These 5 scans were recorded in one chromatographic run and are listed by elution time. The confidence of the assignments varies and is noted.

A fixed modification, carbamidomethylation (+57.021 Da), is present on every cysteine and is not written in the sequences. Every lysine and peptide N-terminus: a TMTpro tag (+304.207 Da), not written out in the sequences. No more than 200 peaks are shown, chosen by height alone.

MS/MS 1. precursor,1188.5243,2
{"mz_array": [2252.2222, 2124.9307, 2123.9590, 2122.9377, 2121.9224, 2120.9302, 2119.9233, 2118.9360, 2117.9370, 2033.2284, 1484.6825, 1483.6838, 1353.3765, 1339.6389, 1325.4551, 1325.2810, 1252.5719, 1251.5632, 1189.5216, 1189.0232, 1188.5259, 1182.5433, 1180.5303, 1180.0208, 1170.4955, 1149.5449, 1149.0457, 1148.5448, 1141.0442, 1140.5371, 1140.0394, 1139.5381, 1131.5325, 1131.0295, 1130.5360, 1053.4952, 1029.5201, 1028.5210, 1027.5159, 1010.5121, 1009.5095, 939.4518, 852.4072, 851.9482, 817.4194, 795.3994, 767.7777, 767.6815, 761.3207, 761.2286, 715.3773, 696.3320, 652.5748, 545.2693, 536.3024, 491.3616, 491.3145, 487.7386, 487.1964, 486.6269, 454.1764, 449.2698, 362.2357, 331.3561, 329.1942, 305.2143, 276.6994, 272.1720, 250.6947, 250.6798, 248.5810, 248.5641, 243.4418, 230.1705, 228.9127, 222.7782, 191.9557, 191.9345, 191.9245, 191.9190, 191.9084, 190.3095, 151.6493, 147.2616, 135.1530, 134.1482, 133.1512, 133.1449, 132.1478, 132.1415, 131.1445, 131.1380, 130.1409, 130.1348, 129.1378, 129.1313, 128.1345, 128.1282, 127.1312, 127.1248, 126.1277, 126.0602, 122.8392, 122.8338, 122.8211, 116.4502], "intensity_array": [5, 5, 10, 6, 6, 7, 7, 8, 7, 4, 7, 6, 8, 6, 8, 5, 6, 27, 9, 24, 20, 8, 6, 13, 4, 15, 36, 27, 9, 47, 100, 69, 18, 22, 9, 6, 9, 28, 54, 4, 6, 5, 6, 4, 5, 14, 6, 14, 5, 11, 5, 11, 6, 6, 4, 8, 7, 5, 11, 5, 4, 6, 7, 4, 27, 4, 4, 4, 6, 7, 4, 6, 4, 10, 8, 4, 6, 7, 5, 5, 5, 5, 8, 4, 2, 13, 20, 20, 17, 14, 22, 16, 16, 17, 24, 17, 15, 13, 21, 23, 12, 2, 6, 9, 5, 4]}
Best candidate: GSSCVGSGGES[+79.9663]PGGTGLSEGPR
Posterior probability: 99%
PTMs: phosphorylation on S11
Monoisotopic mass: 2375.0385 Da
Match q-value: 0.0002
Matched peaks: 272.1720 -> y2, 329.1942 -> y3, 545.2693 -> y5, 715.3773 -> y7, 1027.5159 -> y11, 362.2357 -> b1, 449.2698 -> b2, 536.3024 -> b3, 696.3320 -> b4, 795.3994 -> b5, 939.4518 -> b7, 1053.4952 -> b9, 1182.5433 -> b10, 1009.5095 -> y11-H2O, 1339.6389 -> y15-H3PO4, 1483.6838 -> y17-H3PO4, 1251.5632 -> b11-H3PO4, 1139.5381 -> prec-H3PO4++, 1180.0208 -> prec-NH3++, 1188.5259 -> prec++, 305.2143 -> intact tag, 126.1277 -> reporter ion, 127.1248 -> reporter ion, 127.1312 -> reporter ion, 128.1282 -> reporter ion, 128.1345 -> reporter ion, 129.1313 -> reporter ion, 129.1378 -> reporter ion, 130.1348 -> reporter ion, 130.1409 -> reporter ion, 131.1380 -> reporter ion, 131.1445 -> reporter ion, 132.1415 -> reporter ion, 132.1478 -> reporter ion, 133.1449 -> reporter ion, 133.1512 -> reporter ion, 134.1482 -> reporter ion, 135.1530 -> reporter ion, 1010.5121 -> y11-H2O 13C, 1028.5210 -> y11 13C, 1029.5201 -> y11 13C2, 1140.0394 -> prec-H3PO4++ 13C, 1140.5371 -> prec-H3PO4++ 13C2, 1141.0442 -> prec-H3PO4++ 13C3, 1180.5303 -> prec-NH3++ 13C, 1189.0232 -> prec++ 13C, 1189.5216 -> prec++ 13C2, 1252.5719 -> b11-H3PO4 13C, 1484.6825 -> y17-H3PO4 13C

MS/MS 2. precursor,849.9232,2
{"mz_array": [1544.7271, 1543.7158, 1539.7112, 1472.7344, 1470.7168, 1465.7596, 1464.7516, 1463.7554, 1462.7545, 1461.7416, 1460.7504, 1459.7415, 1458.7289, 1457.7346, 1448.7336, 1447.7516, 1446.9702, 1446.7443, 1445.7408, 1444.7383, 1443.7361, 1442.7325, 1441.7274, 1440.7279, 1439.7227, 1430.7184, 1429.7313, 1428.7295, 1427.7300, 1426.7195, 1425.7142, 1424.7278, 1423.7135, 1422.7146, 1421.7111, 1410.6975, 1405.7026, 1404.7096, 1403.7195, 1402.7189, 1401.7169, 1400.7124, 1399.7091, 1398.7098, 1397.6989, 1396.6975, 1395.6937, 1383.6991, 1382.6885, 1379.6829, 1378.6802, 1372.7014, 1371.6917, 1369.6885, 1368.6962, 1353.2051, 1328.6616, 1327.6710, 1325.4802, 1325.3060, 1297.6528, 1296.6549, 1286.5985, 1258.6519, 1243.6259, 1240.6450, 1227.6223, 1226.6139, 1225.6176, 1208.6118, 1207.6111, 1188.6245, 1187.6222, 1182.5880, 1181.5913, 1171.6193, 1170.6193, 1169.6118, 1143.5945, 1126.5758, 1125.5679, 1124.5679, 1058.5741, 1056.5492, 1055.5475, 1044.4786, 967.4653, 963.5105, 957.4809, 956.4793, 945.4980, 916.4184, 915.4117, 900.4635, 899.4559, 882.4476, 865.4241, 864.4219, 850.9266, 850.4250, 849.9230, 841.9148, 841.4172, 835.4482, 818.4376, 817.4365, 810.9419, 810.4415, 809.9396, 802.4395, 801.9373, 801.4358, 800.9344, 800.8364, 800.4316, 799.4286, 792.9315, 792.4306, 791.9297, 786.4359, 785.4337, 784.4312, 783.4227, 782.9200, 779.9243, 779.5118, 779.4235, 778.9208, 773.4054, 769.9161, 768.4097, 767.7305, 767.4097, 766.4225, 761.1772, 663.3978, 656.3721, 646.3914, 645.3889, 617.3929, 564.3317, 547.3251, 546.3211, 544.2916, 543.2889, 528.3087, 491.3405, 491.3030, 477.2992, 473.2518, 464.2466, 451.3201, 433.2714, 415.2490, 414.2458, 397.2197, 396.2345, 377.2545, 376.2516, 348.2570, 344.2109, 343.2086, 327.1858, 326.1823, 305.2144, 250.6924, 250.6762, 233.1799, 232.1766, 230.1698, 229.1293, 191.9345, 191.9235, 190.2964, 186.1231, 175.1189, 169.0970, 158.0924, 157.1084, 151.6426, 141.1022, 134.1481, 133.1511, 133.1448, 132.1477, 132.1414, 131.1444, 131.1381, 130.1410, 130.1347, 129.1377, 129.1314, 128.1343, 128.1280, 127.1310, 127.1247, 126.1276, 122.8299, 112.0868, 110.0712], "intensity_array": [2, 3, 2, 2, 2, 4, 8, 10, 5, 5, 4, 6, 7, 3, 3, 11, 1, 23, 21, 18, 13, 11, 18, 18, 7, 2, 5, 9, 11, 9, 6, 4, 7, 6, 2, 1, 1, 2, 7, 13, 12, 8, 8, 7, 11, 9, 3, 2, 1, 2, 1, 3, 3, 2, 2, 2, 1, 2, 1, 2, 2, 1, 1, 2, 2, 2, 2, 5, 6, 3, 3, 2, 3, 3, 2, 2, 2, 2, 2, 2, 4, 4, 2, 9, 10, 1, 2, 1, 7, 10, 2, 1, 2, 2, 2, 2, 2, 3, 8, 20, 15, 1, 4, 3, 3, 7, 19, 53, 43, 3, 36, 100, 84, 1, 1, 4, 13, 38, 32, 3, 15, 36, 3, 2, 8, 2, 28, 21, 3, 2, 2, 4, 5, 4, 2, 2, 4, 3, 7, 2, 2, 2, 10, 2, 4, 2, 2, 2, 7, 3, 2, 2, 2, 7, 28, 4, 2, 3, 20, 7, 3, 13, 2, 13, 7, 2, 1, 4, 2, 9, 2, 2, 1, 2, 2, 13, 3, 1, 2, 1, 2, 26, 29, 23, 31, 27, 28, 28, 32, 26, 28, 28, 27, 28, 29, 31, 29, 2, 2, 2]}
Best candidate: ATS[+79.9663]VGDQLEAPAR
Posterior probability: 99%
PTMs: phosphorylation on S3
Monoisotopic mass: 1697.8310 Da
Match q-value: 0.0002
Matched peaks: 175.1189 -> y1, 343.2086 -> y3, 414.2458 -> y4, 543.2889 -> y5, 656.3721 -> y6, 784.4312 -> y7, 899.4559 -> y8, 956.4793 -> y9, 1055.5475 -> y10, 376.2516 -> b1, 477.2992 -> b2, 915.4117 -> b6, 157.1084 -> y1-H2O, 158.0924 -> y1-NH3, 229.1293 -> y2-NH3, 326.1823 -> y3-NH3, 396.2345 -> y4-H2O, 397.2197 -> y4-NH3, 766.4225 -> y7-H2O, 767.4097 -> y7-NH3, 1124.5679 -> y11-H3PO4, 1225.6176 -> y12-H3PO4, 546.3211 -> b3-H3PO4, 645.3889 -> b4-H3PO4, 817.4365 -> b6-H3PO4, 945.4980 -> b7-H3PO4, 1058.5741 -> b8-H3PO4, 1187.6222 -> b9-H3PO4, 1258.6519 -> b10-H3PO4, 348.2570 -> a1, 800.9344 -> prec-H3PO4++, 841.4172 -> prec-NH3++, 849.9230 -> prec++, 112.0868 -> immonium R-NH3, 305.2144 -> intact tag, 126.1276 -> reporter ion, 127.1247 -> reporter ion, 127.1310 -> reporter ion, 128.1280 -> reporter ion, 128.1343 -> reporter ion, 129.1314 -> reporter ion, 129.1377 -> reporter ion, 130.1347 -> reporter ion, 130.1410 -> reporter ion, 131.1381 -> reporter ion, 131.1444 -> reporter ion, 132.1414 -> reporter ion, 132.1477 -> reporter ion, 133.1448 -> reporter ion, 133.1511 -> reporter ion, 134.1481 -> reporter ion, 327.1858 -> y3-NH3 13C, 344.2109 -> y3 13C, 377.2545 -> b1 13C, 415.2490 -> y4 13C, 544.2916 -> y5 13C, 547.3251 -> b3-H3PO4 13C, 646.3914 -> b4-H3PO4 13C, 768.4097 -> y7-NH3 13C, 785.4337 -> y7 13C, 786.4359 -> y7 13C2, 801.4358 -> prec-H3PO4++ 13C, 801.9373 -> prec-H3PO4++ 13C2, 802.4395 -> prec-H3PO4++ 13C3, 818.4376 -> b6-H3PO4 13C, 841.9148 -> prec-NH3++ 13C, 850.4250 -> prec++ 13C, 850.9266 -> prec++ 13C2, 900.4635 -> y8 13C, 916.4184 -> b6 13C, 957.4809 -> y9 13C, 1056.5492 -> y10 13C, 1125.5679 -> y11-H3PO4 13C, 1126.5758 -> y11-H3PO4 13C2, 1188.6245 -> b9-H3PO4 13C, 1226.6139 -> y12-H3PO4 13C, 1227.6223 -> y12-H3PO4 13C2

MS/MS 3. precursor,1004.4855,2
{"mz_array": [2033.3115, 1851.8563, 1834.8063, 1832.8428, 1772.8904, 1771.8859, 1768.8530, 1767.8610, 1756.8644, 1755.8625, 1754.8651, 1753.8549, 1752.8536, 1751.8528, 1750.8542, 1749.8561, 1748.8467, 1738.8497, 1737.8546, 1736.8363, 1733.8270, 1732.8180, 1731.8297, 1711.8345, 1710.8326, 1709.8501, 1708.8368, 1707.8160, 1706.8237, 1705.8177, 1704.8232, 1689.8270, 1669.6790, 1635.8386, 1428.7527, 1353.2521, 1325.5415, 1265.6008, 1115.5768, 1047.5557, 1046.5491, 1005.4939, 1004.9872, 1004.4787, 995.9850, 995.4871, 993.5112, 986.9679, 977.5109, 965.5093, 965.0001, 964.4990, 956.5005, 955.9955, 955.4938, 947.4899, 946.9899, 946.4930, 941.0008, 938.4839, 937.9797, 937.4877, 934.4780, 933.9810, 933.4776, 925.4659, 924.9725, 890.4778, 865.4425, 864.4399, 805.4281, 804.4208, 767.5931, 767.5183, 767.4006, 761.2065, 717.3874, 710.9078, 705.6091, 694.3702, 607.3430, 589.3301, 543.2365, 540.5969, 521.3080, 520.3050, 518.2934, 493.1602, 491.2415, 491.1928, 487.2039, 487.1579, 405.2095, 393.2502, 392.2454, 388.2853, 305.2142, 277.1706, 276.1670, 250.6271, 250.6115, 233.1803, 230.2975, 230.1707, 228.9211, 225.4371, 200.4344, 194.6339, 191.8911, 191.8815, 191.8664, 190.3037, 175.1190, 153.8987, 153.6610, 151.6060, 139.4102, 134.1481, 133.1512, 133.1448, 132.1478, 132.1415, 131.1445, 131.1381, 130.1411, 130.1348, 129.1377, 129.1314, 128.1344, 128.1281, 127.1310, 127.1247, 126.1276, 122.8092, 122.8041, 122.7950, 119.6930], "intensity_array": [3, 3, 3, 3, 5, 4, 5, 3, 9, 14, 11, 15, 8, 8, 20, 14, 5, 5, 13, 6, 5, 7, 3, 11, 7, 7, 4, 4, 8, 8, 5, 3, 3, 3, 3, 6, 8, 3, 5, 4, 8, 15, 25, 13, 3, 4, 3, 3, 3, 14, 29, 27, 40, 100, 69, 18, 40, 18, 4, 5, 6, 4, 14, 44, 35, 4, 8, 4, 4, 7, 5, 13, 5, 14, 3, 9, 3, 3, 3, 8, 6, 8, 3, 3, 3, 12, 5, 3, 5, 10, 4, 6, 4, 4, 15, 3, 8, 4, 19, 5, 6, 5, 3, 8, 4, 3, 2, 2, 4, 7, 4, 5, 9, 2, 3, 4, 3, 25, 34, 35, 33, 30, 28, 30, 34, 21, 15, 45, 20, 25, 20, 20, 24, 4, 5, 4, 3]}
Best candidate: SQSSTS[+79.9663]LESQALETR
Posterior probability: 85%
Alternatives: SQSST[+79.9663]SLESQALETR (confidence 15%)
PTMs: phosphorylation on S6
Monoisotopic mass: 2006.9482 Da
Matched peaks for the first candidate: 175.1190 -> y1, 276.1670 -> y2, 405.2095 -> y3, 518.2934 -> y4, 589.3301 -> y5, 717.3874 -> y6, 804.4208 -> y7, 1046.5491 -> y9, 392.2454 -> b1, 520.3050 -> b2, 607.3430 -> b3, 694.3702 -> b4, 1115.5768 -> y10-H3PO4, 864.4399 -> b6-H3PO4, 955.4938 -> prec-H3PO4++, 1004.4787 -> prec++, 305.2142 -> intact tag, 126.1276 -> reporter ion, 127.1247 -> reporter ion, 127.1310 -> reporter ion, 128.1281 -> reporter ion, 128.1344 -> reporter ion, 129.1314 -> reporter ion, 129.1377 -> reporter ion, 130.1348 -> reporter ion, 130.1411 -> reporter ion, 131.1381 -> reporter ion, 131.1445 -> reporter ion, 132.1415 -> reporter ion, 132.1478 -> reporter ion, 133.1448 -> reporter ion, 133.1512 -> reporter ion, 134.1481 -> reporter ion, 277.1706 -> y2 13C, 393.2502 -> b1 13C, 521.3080 -> b2 13C, 805.4281 -> y7 13C, 865.4425 -> b6-H3PO4 13C, 955.9955 -> prec-H3PO4++ 13C, 956.5005 -> prec-H3PO4++ 13C2, 1004.9872 -> prec++ 13C, 1005.4939 -> prec++ 13C2, 1047.5557 -> y9 13C

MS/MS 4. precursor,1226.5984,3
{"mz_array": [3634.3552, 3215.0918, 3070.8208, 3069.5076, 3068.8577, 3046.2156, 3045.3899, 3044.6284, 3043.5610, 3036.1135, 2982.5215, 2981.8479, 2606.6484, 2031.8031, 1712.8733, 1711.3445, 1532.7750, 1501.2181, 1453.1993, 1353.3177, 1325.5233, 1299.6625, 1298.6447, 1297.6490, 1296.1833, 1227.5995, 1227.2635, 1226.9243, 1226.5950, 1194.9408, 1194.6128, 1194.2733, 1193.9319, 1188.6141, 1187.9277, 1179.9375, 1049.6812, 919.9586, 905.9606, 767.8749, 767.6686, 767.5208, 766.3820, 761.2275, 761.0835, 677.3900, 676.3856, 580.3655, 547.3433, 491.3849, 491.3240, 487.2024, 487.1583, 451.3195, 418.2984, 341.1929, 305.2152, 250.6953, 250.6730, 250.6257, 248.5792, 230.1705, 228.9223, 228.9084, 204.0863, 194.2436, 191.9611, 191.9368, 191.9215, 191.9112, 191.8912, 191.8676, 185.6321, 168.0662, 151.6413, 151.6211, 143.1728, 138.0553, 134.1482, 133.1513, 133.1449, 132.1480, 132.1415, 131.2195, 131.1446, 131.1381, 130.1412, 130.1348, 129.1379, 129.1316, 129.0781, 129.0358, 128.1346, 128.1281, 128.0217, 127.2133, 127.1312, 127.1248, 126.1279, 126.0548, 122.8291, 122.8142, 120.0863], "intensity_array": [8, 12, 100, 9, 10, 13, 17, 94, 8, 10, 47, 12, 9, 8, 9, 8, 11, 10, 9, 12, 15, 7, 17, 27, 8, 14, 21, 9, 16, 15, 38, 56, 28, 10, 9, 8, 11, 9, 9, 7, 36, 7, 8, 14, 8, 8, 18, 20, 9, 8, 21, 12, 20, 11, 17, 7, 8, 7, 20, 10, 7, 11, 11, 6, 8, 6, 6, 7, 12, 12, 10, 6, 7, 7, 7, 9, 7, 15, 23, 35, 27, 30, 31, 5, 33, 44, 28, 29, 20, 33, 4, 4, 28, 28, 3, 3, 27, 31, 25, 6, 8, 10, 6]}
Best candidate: IEEPSVVETTHQDS[+79.9663]PLPHPESTTSDEK
Posterior probability: 50%
Alternatives: IEEPS[+79.9663]VVETTHQDSPLPHPESTTSDEK (confidence 35%); other (confidence 15%)
Matched peaks for the first candidate: 451.3195 -> y1, 580.3655 -> y2, 1297.6490 -> y9, 766.3820 -> y11++, 1453.1993 -> y23++, 418.2984 -> b1, 547.3433 -> b2, 676.3856 -> b3, 905.9606 -> y14-H3PO4++, 919.9586 -> b14-H3PO4++, 1193.9319 -> prec-H3PO4+++, 1226.5950 -> prec+++, 305.2152 -> intact tag, 126.1279 -> reporter ion, 127.1248 -> reporter ion, 127.1312 -> reporter ion, 128.1281 -> reporter ion, 128.1346 -> reporter ion, 129.1316 -> reporter ion, 129.1379 -> reporter ion, 130.1348 -> reporter ion, 130.1412 -> reporter ion, 131.1381 -> reporter ion, 131.1446 -> reporter ion, 132.1415 -> reporter ion, 132.1480 -> reporter ion, 133.1449 -> reporter ion, 133.1513 -> reporter ion, 134.1482 -> reporter ion, 677.3900 -> b3 13C, 1194.2733 -> prec-H3PO4+++ 13C, 1194.6128 -> prec-H3PO4+++ 13C2, 1194.9408 -> prec-H3PO4+++ 13C3, 1226.9243 -> prec+++ 13C, 1227.2635 -> prec+++ 13C2, 1227.5995 -> prec+++ 13C3, 1298.6447 -> y9 13C

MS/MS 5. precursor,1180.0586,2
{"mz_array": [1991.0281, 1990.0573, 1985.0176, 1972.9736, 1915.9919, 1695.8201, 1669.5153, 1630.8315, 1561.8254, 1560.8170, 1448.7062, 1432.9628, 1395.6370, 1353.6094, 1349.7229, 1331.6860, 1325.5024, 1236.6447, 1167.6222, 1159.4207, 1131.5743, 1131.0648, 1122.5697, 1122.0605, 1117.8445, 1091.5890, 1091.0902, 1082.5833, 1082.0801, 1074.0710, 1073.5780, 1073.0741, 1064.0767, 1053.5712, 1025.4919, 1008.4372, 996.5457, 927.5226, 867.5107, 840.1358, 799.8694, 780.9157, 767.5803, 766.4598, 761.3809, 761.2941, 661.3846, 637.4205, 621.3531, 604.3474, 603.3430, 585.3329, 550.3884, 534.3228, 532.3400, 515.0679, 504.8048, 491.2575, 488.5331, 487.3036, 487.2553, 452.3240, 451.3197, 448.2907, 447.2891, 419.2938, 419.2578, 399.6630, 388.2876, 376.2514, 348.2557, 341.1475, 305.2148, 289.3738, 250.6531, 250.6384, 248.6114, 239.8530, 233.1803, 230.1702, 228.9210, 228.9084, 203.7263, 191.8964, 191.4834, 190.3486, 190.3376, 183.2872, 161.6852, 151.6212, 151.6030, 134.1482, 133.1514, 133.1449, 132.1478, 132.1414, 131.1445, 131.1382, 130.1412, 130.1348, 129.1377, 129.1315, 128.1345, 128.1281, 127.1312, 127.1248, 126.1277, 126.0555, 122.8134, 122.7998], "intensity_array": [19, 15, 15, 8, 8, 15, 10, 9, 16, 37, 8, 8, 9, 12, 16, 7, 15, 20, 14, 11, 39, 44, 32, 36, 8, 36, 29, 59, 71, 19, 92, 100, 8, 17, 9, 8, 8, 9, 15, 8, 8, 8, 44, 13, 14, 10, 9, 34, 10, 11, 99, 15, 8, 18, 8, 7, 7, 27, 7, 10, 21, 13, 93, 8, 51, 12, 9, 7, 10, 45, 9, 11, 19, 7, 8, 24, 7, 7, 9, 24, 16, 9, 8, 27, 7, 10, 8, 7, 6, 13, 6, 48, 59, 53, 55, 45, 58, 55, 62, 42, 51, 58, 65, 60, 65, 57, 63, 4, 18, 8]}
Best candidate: AASS[+79.9663]PNLS[+79.9663]NGETESVK
Posterior probability: 99%
PTMs: phosphorylation on S4 and phosphorylation on S8
Monoisotopic mass: 2358.1002 Da
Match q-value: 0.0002
Matched peaks: 451.3197 -> y1, 550.3884 -> y2, 637.4205 -> y3, 766.4598 -> y4, 867.5107 -> y5, 996.5457 -> y6, 1053.5712 -> y7, 1167.6222 -> y8, 376.2514 -> b1, 447.2891 -> b2, 534.3228 -> b3, 1025.4919 -> b7, 1236.6447 -> y9-H3PO4, 1349.7229 -> y10-H3PO4, 1560.8170 -> y12-H3PO4, 780.9157 -> y12-H3PO4++, 603.3430 -> b4-H3PO4, 927.5226 -> b7-H3PO4, 348.2557 -> a1, 419.2938 -> a2, 1131.0648 -> prec-H3PO4++, 305.2148 -> intact tag, 126.1277 -> reporter ion, 127.1248 -> reporter ion, 127.1312 -> reporter ion, 128.1281 -> reporter ion, 128.1345 -> reporter ion, 129.1315 -> reporter ion, 129.1377 -> reporter ion, 130.1348 -> reporter ion, 130.1412 -> reporter ion, 131.1382 -> reporter ion, 131.1445 -> reporter ion, 132.1414 -> reporter ion, 132.1478 -> reporter ion, 133.1449 -> reporter ion, 133.1514 -> reporter ion, 134.1482 -> reporter ion, 448.2907 -> b2 13C, 452.3240 -> y1 13C, 604.3474 -> b4-H3PO4 13C, 1131.5743 -> prec-H3PO4++ 13C, 1561.8254 -> y12-H3PO4 13C

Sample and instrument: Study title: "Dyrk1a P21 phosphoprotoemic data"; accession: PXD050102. The biological source of the sample is Mus musculus. Conditions of this sample: material: whole brain; time: postnatal day 21; extract: phosphopeptide immunoaffinity enrichment. The sample was digested using trypsin. Mass spectrometer: Orbitrap Fusion. Fragmentation method: HCD.